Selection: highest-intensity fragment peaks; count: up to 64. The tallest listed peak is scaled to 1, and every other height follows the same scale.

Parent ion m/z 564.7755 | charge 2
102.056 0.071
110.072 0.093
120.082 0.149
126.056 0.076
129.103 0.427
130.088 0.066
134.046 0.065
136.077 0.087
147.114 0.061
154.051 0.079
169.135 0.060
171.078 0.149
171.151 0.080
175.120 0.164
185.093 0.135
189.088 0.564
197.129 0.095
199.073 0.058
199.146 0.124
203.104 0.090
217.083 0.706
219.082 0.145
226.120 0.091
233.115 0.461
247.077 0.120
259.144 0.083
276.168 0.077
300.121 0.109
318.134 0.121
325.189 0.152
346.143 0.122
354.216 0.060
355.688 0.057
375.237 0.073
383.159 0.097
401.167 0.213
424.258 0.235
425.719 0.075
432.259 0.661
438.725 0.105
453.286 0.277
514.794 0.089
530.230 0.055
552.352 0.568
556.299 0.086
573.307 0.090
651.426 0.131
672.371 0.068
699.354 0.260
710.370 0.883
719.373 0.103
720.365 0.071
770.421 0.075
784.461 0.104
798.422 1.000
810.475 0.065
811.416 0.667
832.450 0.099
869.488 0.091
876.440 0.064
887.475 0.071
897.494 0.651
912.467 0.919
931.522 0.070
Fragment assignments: 912.467 y8, 710.370 y6, 217.083 b2, 811.416 y7, 432.259 y4, 189.088 a2, 401.167 b4-H2O, 175.120 y1, 120.082 imm. F, 185.093 int TT-H2O, 318.134 b3, 300.121 b3-H2O, 203.104 int TT, 259.144 y2-NH3, 276.168 y2, 375.237 y3, 102.056 imm. E, 199.073 b2-H2O, 355.688 y6^2+
Match: SETTFMGVTR - 99%
Modified residues: none
Theoretical neutral mass: 1127.5281 Da
Precursor mass error: +7.4 ppm
Share of listed intensity explained: 45%
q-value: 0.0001
Measured neutral mass: 1127.536 Da
Order not fixed by the main ion series: S1-E2, F5-M6

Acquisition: The sample was prepared from Acididesulfobacillus acetoxydans. Recorded for this sample: strain: DSM 29876; material: cells; medium: anoxic basal medium with glycerol and yeast extract; time: mid-exponential phase; treatment: sulfate as electron acceptor (20 mM sulfate). The enzyme used for digestion was trypsin. MS2 spectra: HCD, acquired on Orbitrap Exploris 480.